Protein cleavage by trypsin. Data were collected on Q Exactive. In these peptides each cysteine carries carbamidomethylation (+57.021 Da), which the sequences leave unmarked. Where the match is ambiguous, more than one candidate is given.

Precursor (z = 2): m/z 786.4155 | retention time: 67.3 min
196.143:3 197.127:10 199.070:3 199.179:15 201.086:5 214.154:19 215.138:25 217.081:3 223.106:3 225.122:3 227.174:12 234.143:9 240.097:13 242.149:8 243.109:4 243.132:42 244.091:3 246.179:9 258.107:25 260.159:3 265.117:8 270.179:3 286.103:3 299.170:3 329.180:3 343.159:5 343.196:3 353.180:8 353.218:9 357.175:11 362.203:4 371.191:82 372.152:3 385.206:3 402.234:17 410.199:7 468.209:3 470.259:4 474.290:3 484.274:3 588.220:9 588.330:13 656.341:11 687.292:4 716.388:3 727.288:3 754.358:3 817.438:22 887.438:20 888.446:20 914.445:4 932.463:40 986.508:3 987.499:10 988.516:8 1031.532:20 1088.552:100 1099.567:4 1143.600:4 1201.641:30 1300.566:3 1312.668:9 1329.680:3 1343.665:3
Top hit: IEQIGVDTQNEVVK
Reliability: 0.99
Modified residues: none | Theoretical neutral mass: 1570.8203 Da | Precursor mass error: -2.4 ppm | Observed mass: 1570.816 Da | Order not fixed by the main ion series: I1-E2, E11-V12, V13-K14
Annotated peaks: 246.18 is y2; 474.29 is y4; 588.33 is y5; 716.39 is y6; 817.44 is y7; 932.46 is y8; 1031.53 is y9; 1088.55 is y10; 1201.64 is y11; 1329.68 is y12; 243.13 is b2; 371.19 is b3; 484.27 is b4; 914.45 is y8-H2O; 1312.67 is y12-NH3; 656.34 is y12-H2O++; 225.12 is b2-H2O; 353.18 is b3-H2O; 215.14 is a2; 343.20 is a3; 199.07 is int. DT-H2O; 214.15 is int. QI-CO; 217.08 is int. DT; 240.10 is int. EQ-H2O; 242.15 is int. QI; 243.11 is int. QN; 244.09 is int. NE; 258.11 is int. EQ; 270.18 is int. IGV; 299.17 is int. QIG; 343.16 is int. NEV; 372.15 is int. QNE; 385.21 is int. IGVD